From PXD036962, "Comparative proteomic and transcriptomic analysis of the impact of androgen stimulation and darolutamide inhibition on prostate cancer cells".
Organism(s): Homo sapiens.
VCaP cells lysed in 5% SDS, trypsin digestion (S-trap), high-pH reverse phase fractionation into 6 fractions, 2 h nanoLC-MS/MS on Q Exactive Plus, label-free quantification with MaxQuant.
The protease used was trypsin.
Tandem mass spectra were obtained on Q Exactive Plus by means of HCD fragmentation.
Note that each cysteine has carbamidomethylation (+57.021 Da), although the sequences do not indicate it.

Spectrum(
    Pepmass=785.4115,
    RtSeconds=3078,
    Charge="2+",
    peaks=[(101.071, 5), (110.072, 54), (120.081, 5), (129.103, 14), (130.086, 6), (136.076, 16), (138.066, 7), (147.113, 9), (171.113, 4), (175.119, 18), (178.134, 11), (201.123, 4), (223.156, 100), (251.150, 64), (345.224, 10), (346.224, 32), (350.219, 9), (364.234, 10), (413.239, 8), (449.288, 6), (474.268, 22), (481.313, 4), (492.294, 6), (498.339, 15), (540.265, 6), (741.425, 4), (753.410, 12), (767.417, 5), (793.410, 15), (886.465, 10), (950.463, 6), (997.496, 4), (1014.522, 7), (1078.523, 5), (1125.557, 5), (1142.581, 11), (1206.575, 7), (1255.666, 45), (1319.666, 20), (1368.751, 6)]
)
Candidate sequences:
#1 HILQQTLM[Oxidation]DEGLR (secure, 99%)
PTMs: oxidation on M8 | Calculated monoisotopic mass: 1568.7981 Da | Mass error: +6.6 ppm | Share of listed intensity explained: 76% | Bonds covered: 7 of 12 | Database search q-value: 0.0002 | Source protein: NGFI-A-binding protein 2 (NAB2, Q15742) | Residues: 453-465
Fragment assignments:
| m/z | ion |
|---|---|
| 223.156 | a2 |
| 251.150 | b2 |
| 110.072 | immonium H |
| 1255.666 | y11-CH4SO |
| 346.224 | b3-H2O |
| 474.268 | y4 |
| 1319.666 | y11 |
| 175.119 | y1 |
| 753.410 | p-CH4SO²⁺ |
| 1142.581 | y10-CH4SO |
| 345.224 | y3 |
| 364.234 | b3 |
| 886.465 | y8-CH4SO |
| 1014.522 | y9-CH4SO |
| 1206.575 | y10 |
| 1368.751 | y12-CH4SO |
| 950.463 | y8 |
| 540.265 | b9-NH3²⁺ |
| 492.294 | b4 |
| 1078.523 | y9 |
| 101.071 | immonium Q |
| 171.113 | int(GL) |